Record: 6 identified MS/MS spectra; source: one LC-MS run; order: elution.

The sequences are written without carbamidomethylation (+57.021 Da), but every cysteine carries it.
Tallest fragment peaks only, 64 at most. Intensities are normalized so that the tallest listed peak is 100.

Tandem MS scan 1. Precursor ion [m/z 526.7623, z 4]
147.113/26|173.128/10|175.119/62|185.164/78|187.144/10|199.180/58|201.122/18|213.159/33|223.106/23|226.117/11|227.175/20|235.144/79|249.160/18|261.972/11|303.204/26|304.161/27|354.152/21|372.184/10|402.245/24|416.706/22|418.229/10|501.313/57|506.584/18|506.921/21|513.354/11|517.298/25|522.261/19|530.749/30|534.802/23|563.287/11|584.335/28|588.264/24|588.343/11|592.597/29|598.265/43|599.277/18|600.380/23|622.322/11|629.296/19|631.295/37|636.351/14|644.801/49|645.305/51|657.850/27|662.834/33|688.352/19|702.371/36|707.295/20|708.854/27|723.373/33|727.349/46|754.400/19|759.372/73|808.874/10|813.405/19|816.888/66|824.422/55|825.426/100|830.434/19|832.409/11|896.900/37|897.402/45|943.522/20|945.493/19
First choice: VIVCN[Deamidated]TKLDNNWGREER
Certainty: 99%
Not ruled out: none
Elemental formula: C88H142N28O30S
Error: +1.6 ppm
Bonds covered: 11 of 16
Protein match: Galectin-3 (LGALS3, P17931)
Organism: Homo sapiens
Measured neutral mass: 2103.020 Da
Explained peaks: 175.119 y1, 185.164 a2, 213.159 b2, 304.161 y2, 416.706 y6²⁺, 506.584 y12³⁺, 506.921 y12³⁺ M+1, 522.261 parent-H2O⁴⁺, 530.749 y8²⁺, 588.264 y9²⁺, 598.265 y14³⁺, 629.296 y5-NH3, 631.295 y15³⁺, 644.801 y10²⁺, 645.305 y10²⁺ M+1, 708.854 y11²⁺, 759.372 y12²⁺, 816.888 y13²⁺, 832.409 y6, 896.900 y14²⁺, 897.402 y14²⁺ M+1

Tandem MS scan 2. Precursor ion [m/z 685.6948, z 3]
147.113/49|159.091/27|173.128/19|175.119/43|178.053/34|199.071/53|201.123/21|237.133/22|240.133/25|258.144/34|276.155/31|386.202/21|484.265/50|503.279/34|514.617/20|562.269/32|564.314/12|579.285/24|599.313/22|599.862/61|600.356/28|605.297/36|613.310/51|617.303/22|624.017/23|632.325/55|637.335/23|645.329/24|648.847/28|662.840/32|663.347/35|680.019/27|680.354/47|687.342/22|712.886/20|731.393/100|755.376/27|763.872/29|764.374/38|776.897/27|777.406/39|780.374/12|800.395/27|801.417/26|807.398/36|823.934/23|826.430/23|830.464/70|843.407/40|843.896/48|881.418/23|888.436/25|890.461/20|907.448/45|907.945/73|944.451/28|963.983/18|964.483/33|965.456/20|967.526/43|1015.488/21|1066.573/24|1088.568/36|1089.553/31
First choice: KIKGCWDSIHVVEVQEK
Certainty: 99%
Not ruled out: none
Elemental formula: C91H147N25O27S
Error: +0.3 ppm
Bonds covered: 12 of 16
Protein match: F-actin-capping protein subunit beta (CAPZB, P47756)
Organism: Homo sapiens
Measured neutral mass: 2054.063 Da
Explained peaks: 147.113 y1, 159.091 W immonium, 173.128 int SI-CO, 201.123 int SI, 237.133 int HV, 258.144 y2-H2O, 276.155 y2, 386.202 y3-H2O, 484.265 y8²⁺, 503.279 y4, 605.297 y15³⁺, 613.310 b10²⁺, 632.325 y5, 662.840 b11²⁺, 663.347 b11²⁺ M+1, 680.019 parent-NH3³⁺, 680.354 parent-NH3³⁺ M+1, 731.393 y6, 776.897 b13²⁺, 826.430 b14²⁺, 830.464 y7, 843.407 y14²⁺, 888.436 b7, 890.461 b15²⁺, 907.448 y15²⁺, 907.945 y15²⁺ M+1, 963.983 y16²⁺, 964.483 y16²⁺ M+1, 967.526 y8, 1088.568 b9

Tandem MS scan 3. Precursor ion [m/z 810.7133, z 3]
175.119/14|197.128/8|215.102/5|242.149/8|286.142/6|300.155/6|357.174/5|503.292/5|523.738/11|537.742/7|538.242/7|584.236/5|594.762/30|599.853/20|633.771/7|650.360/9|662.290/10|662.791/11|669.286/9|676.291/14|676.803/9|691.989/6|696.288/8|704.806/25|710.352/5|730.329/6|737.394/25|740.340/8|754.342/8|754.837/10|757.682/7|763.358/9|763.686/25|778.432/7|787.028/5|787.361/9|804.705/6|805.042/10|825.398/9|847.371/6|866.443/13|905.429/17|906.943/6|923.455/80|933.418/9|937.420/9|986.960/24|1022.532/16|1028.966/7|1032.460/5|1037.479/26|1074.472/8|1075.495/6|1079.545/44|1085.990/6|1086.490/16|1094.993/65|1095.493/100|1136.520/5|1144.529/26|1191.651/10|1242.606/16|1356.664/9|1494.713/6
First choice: AAVDTYCRHNYGVGESFTVQR
Certainty: 99%
Not ruled out: none
Elemental formula: C104H156N32O34S
Error: -0.1 ppm
Bonds covered: 18 of 20
Protein match: HLA class II histocompatibility antigen, DR beta 5 chain (HLA-DRB5, Q30154)
Organism: Homo sapiens
Measured neutral mass: 2429.118 Da
Explained peaks: 175.119 y1, 215.102 int VD, 242.149 b3, 286.142 int AVD, 357.174 b4, 503.292 y4, 537.742 b9²⁺, 538.242 b9²⁺ M+1, 594.762 b10²⁺, 650.360 y5, 676.291 b11²⁺, 696.288 b12-NH3²⁺, 704.806 b12²⁺, 730.329 y18³⁺, 737.394 y6, 754.342 b13²⁺, 754.837 b13²⁺ M+1, 763.358 y19³⁺, 763.686 y19³⁺ M+1, 787.028 y20³⁺, 787.361 y20³⁺ M+1, 804.705 parent-H2O³⁺, 805.042 parent-NH3³⁺, 825.398 y14²⁺, 847.371 b15²⁺, 866.443 y7, 905.429 y15²⁺, 923.455 y8, 937.420 b8, 986.960 y16²⁺, 1022.532 y9, 1028.966 y17-NH3²⁺, 1037.479 y17²⁺, 1074.472 b9, 1079.545 y10, 1085.990 y18-H2O²⁺, 1086.490 y18-NH3²⁺, 1094.993 y18²⁺, 1095.493 y18²⁺ M+1, 1144.529 y19²⁺, 1242.606 y11, 1356.664 y12

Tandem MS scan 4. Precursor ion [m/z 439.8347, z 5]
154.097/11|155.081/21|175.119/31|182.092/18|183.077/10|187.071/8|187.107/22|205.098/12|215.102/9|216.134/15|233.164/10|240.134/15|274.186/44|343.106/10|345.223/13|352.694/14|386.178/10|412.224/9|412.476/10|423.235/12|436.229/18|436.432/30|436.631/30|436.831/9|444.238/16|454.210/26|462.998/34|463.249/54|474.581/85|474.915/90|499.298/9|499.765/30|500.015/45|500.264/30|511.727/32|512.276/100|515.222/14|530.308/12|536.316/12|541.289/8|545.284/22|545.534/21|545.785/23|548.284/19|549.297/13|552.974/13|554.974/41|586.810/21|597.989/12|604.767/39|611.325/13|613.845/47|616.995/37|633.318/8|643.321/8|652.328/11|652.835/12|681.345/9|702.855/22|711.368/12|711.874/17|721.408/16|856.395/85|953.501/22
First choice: QAFGEKITMTIRDRPFER
Certainty: 90%
Not ruled out: none
Elemental formula: C96H155N29O28S
Error: +2.5 ppm
Bonds covered: 8 of 17
Protein match: Syntenin-1 (SDCBP, O00560)
Organism: Homo sapiens
Measured neutral mass: 2194.137 Da
Explained peaks: 175.119 y1, 182.092 b2-H2O, 183.077 b2-NH3, 352.694 y5²⁺, 386.178 b4-H2O, 436.229 parent-H2O⁵⁺, 436.432 parent-NH3⁵⁺, 436.631 parent-NH3⁵⁺ M+1, 436.831 parent-NH3⁵⁺ M+2, 474.581 y11³⁺, 474.915 y11³⁺ M+1, 512.276 y12³⁺, 515.222 b5-H2O, 548.284 y4, 554.974 y13³⁺, 586.810 y9-NH3²⁺, 597.989 y14³⁺, 616.995 y15³⁺, 643.321 b6-H2O, 652.328 y10-NH3²⁺, 652.835 y10-NH3²⁺ M+1, 702.855 y11-NH3²⁺, 711.368 y11²⁺, 711.874 y11²⁺ M+1

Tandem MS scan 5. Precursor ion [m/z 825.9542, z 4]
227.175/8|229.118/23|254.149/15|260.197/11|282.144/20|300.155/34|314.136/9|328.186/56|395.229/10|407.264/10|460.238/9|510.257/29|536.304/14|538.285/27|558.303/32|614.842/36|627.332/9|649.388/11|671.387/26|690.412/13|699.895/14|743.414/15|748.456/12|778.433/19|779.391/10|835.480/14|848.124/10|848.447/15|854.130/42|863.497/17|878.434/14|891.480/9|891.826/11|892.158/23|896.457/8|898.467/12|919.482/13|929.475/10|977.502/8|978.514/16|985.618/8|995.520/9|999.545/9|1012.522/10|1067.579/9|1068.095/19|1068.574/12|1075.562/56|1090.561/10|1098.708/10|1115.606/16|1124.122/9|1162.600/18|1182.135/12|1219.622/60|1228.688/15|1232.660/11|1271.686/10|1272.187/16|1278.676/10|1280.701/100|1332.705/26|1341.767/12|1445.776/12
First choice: EAVLDVIPTDIHQRAPVILGSPDDVLEFLK selected as M+1
Certainty: 85%
Not ruled out: none
Elemental formula: C150H243N37O46
Bonds covered: 17 of 29
Protein match: Fructose-1,6-bisphosphatase 1 (FBP1, P09467)
Organism: Homo sapiens
Measured neutral mass: 3299.788 Da (M+1 peak)
Explained peaks: 227.175 int IL, 229.118 int LD, 260.197 y2, 282.144 b3-H2O, 300.155 b3, 314.136 int PTD, 328.186 int VLD, 395.229 b4-H2O, 407.264 y3, 510.257 b5-H2O, 536.304 y4, 538.285 y9²⁺, 627.332 b6, 649.388 y5, 748.456 y6, 848.447 y16-NH3²⁺, 854.130 y23³⁺, 863.497 y7, 891.826 y24³⁺, 892.158 y24³⁺ M+1, 919.482 b17-NH3²⁺, 978.514 y8, 1067.579 y19²⁺, 1075.562 y9, 1115.606 y20-NH3²⁺, 1124.122 y20²⁺, 1162.600 y10, 1219.622 y11, 1271.686 y23-H2O²⁺, 1272.187 y23-NH3²⁺, 1280.701 y23²⁺, 1332.705 y12, 1445.776 y13

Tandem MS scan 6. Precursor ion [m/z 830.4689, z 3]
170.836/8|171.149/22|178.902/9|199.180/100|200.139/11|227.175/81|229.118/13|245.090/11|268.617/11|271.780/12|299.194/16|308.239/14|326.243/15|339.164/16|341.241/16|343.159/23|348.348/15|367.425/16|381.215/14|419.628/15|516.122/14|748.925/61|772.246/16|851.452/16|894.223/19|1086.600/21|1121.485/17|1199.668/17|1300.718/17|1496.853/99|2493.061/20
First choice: IIVENLFYPVTLDVLHQIFSK selected as M+1
Certainty: 90%
Not ruled out: none
Elemental formula: C120H186N26O31
Bonds covered: 7 of 20
Protein match: Polypyrimidine tract-binding protein 1 (PTBP1, P26599)
Organism: Homo sapiens
Measured neutral mass: 2488.385 Da (M+1 peak)
Explained peaks: 199.180 a2, 227.175 b2, 229.118 int VE, 326.243 b3, 343.159 int VEN, 381.215 y3, 748.925 y13²⁺, 1086.600 y9, 1199.668 y10, 1300.718 y11, 1496.853 y13

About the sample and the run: Sample species: Homo sapiens. Recorded for this sample: material: extracellular vesicles from monocyte-derived macrophages. Protease: trypsin. Tandem mass spectra were obtained by HCD.